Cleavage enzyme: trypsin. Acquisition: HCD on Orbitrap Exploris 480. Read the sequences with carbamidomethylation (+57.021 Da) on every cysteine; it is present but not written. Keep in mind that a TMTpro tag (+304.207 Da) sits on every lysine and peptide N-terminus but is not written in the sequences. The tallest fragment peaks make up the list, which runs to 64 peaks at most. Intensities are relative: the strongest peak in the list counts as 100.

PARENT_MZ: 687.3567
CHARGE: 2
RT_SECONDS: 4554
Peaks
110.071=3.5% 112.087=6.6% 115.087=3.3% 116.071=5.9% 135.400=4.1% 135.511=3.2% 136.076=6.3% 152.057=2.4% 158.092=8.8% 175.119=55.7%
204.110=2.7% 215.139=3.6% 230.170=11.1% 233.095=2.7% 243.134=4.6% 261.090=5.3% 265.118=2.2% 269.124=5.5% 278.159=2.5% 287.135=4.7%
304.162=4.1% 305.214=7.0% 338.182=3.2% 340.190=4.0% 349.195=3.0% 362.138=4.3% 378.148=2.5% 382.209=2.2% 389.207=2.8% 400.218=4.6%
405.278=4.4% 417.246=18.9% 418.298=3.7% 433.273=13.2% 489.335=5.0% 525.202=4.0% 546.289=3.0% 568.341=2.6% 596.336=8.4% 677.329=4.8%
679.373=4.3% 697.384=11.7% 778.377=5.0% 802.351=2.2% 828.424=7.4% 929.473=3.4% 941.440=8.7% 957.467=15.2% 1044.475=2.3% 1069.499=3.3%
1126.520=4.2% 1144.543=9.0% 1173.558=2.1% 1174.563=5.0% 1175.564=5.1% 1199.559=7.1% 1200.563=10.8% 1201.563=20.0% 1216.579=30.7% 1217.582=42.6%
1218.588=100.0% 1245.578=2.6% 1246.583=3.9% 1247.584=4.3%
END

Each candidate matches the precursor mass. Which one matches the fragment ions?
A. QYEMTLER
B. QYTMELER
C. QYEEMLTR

B, which is QYTMELER. Count the b and y ions that match: 8 for A, 12 for B and 5 for C.

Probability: 99%
Peak identities: {"R-NH3 immonium": 112.09, "Y immonium": 136.08, "y1-NH3": 158.09, "y1": 175.12, "y2-NH3": 287.14, "y2": 304.16, "whole tag": 305.21, "int TME": 362.14, "y3-NH3": 400.22, "a1": 405.28, "y3": 417.25, "b1": 433.27, "int YTME": 525.20, "y4": 546.29, "a2": 568.34, "b2": 596.34, "y5": 677.33, "b3-H2O": 679.37, "b3": 697.38, "y6": 778.38, "b4": 828.42, "a5": 929.47, "y7": 941.44, "b5": 957.47}